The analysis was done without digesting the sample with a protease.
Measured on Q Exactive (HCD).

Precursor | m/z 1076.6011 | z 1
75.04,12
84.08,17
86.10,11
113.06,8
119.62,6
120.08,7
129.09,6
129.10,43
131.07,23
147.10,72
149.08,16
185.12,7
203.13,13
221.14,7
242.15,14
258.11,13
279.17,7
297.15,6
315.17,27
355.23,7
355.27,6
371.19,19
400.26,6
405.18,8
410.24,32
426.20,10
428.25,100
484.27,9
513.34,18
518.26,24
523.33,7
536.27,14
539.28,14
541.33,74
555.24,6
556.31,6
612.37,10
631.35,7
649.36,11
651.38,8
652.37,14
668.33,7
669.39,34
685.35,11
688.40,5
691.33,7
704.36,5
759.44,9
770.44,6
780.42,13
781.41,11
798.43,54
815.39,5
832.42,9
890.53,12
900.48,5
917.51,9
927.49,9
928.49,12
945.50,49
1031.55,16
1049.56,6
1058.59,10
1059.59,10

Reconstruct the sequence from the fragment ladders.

The precursor at m/z 1076.6011 with charge 1+ has a neutral mass of 1075.594 Da.

y fragments, read from the C-terminus, starting with one water and one proton (19.018):
y2 279.17: +260.15 = a gap that may be F + L/I (this step gives no order)
y4 536.27: +257.10 = a gap that may be A + W, or E + Q (this step gives no order)
y5 649.36: +113.09 = L/I
y7 890.53: +241.17 = a gap that may be K + L/I (this step gives no order)
The whole peptide (MH+) lies 186.07 above the last y ion, matching a gap that may be W, or A + D, or E + G (this step gives no order)

b ladder from the N-terminus, baseline proton = 1.007:
b? 315.17: +314.16 = a gap that may be K + W (this step gives no order)
b? 428.25: +113.08 = L/I
b? 541.33: +113.08 = L/I
b? 669.39: +128.06 = Q
b? 798.43: +129.04 = E
b? 945.50: +147.07 = F
Step from the last b ion to MH+ less water: 113.09 = L/I

Given the precursor mass, the b ion at 315.17 and the y ion at 890.53 break bonds that are 128.09 apart: K

Together the steps give <186.07>KLLQEFL, with each open stretch written as its mass. I and L are not distinguished.

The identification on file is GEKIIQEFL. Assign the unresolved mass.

186.07: GE, 186.064 by calculation
Calculated mass 1075.591 Da; observed 1075.594 Da.

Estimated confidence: near certain, 99%
Ions assigned:
mz,ion
279.17,y2
536.27,y4
649.36,y5
890.53,y7
315.17,b3
428.25,b4
541.33,b5
669.39,b6
798.43,b7
945.50,b8
518.26,y4-H2O
631.35,y5-H2O
410.24,b4-H2O
523.33,b5-H2O
651.38,b6-H2O
652.37,b6-NH3
780.42,b7-H2O
781.41,b7-NH3
927.49,b8-H2O
400.26,a4
513.34,a5
770.44,a7
917.51,a8
1058.59,precursor-H2O
242.15,int. IQ
258.11,int. QE
355.23,int. IIQ
355.27,int. KII
371.19,int. IQE
405.18,int. QEF
84.08,immonium K-NH3
86.10,immonium L/I
120.08,immonium F
1059.59,precursor-H2O M+1